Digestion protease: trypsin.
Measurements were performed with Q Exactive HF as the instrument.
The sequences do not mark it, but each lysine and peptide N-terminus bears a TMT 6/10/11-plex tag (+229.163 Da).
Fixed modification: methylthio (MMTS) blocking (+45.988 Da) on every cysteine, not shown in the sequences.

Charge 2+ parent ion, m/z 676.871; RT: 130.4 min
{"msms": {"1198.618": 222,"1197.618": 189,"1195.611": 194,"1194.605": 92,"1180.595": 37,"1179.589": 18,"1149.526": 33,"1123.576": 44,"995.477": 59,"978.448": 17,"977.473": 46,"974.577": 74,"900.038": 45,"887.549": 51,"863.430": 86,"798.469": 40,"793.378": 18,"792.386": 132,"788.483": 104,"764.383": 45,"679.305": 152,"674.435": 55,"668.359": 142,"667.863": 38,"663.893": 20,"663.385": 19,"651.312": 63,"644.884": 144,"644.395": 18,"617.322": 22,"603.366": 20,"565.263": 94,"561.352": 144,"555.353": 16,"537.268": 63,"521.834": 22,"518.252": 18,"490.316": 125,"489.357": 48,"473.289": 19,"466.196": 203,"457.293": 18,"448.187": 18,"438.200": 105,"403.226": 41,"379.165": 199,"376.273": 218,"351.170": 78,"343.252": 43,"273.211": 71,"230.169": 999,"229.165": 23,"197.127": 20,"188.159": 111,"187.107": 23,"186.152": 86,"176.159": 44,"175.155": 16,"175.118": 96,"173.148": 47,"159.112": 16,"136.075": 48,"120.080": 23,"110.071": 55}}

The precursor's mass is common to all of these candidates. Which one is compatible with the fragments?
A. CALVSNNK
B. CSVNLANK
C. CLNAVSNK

Best fit: B

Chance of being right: 99%
Identified fragments: 376.273 y1+; 490.316 y2+; 561.352 y3+; 674.435 y4+; 788.483 y5+; 887.549 y6+; 974.577 y7+; 379.165 b1+; 466.196 b2+; 565.263 b3+; 679.305 b4+; 792.386 b5+; 863.430 b6+; 977.473 b7+; 473.289 y2-NH3+; 448.187 b2-H2O+; 351.170 a1+; 438.200 a2+; 537.268 a3+; 651.312 a4+; 667.863 precursor-H2O++; 668.359 precursor-NH3++; 230.169 whole tag